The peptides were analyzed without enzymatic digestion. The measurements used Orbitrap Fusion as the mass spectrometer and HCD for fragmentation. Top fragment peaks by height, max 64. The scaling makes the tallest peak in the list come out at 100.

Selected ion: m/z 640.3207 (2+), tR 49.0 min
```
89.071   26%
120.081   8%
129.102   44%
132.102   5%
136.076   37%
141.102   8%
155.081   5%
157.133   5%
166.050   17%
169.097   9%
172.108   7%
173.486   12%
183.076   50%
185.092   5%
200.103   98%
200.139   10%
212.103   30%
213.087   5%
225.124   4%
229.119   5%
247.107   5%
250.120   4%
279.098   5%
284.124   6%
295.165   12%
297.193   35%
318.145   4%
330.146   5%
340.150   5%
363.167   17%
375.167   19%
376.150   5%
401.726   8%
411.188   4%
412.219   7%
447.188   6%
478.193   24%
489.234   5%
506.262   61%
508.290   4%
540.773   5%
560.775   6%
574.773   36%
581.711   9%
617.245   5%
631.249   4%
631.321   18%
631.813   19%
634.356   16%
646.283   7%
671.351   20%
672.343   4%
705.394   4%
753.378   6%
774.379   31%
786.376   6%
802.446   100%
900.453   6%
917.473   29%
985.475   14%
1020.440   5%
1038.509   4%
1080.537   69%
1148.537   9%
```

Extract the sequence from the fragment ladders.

The precursor at m/z 640.3207, charge 2+, has a neutral mass of 1278.627 Da.

y series (read from the C-terminus; start 19.018, water plus a proton):
y1 132.102: +113.084 = L/I
y2 295.165: +163.063 = Y
y4 506.262: +211.097 = perhaps N + P (order unknown)
y5 634.356: +128.094 = K
y6 705.394: +71.038 = A
y7 802.446: +97.052 = P
y8 917.473: +115.027 = D
y9 1080.537: +163.064 = Y
Subtract the last y ion from the whole peptide (MH+): 199.10 = perhaps A + Q (order unknown)

The b-ion series, read from the N-terminus, with a start of 1.007 (one proton):
b2 200.103: +199.096 = perhaps A + Q (order unknown)
b3 363.167: +163.064 = Y
b4 478.193: +115.026 = D
b6 646.283: +168.090 = perhaps A + P (order unknown)
b7 774.379: +128.096 = K
b9 985.475: +211.096 = perhaps N + P (order unknown)
b10 1148.537: +163.062 = Y
From the last b ion up to MH+ less water: 113.09 = L/I

Sequence with mass gaps: [199.096]YDPAK[211.096]YL. Mass does not tell L from I, so L stands for either.

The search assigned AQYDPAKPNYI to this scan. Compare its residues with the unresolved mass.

199.096 = AQ (calculated 199.096)
211.096 = PN (calculated 211.096)
Total: 1278.624 Da calculated, 1278.627 Da from the precursor.

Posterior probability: 99%
Peak annotations: 132.102: y1, 136.076: immonium Y, 141.102: int(PA-CO), 169.097: int(PA), 172.108: a2, 183.076: b2-NH3, 185.092: int(DP-CO), 200.103: b2, 200.139: int(AK), 212.103: int(PN), 213.087: int(DP), 279.098: int(YD), 284.124: int(DPA), 295.165: y2, 297.193: int(PAK), 363.167: b3, 375.167: int(PNY), 376.150: int(YDP), 401.726: y7^2, 412.219: int(DPAK), 447.188: int(YDPA), 478.193: b4, 489.234: y4-NH3, 506.262: y4, 508.290: int(PAKPN), 540.773: y9^2, 574.773: b10^2, 631.321: parent-H2O^2, 631.813: parent-NH3^2, 634.356: y5, 646.283: b6, 671.351: int(PAKPNY), 705.394: y6, 774.379: b7, 802.446: y7, 900.453: y8-NH3, 917.473: y8, 985.475: b9, 1080.537: y9, 1148.537: b10